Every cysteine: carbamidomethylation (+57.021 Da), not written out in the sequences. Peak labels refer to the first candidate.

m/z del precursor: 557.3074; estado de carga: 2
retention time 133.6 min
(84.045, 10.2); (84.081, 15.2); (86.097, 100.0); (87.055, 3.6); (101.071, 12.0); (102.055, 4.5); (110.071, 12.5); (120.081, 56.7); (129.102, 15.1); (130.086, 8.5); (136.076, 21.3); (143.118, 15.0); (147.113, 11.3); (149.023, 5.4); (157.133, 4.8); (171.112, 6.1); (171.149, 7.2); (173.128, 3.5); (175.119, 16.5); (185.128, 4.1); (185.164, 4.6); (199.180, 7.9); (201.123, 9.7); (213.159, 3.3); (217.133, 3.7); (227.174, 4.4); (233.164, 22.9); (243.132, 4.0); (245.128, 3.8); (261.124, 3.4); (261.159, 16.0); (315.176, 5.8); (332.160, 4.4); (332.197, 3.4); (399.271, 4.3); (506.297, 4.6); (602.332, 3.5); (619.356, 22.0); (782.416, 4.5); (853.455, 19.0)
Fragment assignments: 175.119 = y1 | 619.356 = y5 | 782.416 = y6 | 853.455 = y7 | 261.159 = b2 | 332.197 = b3 | 602.332 = y5-17 | 233.164 = a2 | 157.133 = LA-28 internal | 173.128 = SL-28 internal | 185.128 = LA internal | 201.123 = SL internal | 217.133 = PF-28 internal | 245.128 = PF internal | 261.124 = YP internal | 332.160 = AYP internal | 86.097 = imm L/I | 120.081 = imm F | 136.076 = imm Y
Leading candidate: FLAYPFSLR (0.99)
PTMs: none; Calculated monoisotopic mass: 1112.6019 Da; Cleavages seen: 4 of 8; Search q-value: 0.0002; From protein: Proliferation-associated protein 2G4, 38kDa (M24 family) (A0A3Q0KPU0); Residues: 274-282; Species: Schistosoma mansoni; Neutral mass: 1112.600 Da

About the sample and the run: The analysed material came from Schistosoma mansoni. The peptides result from digestion with trypsin.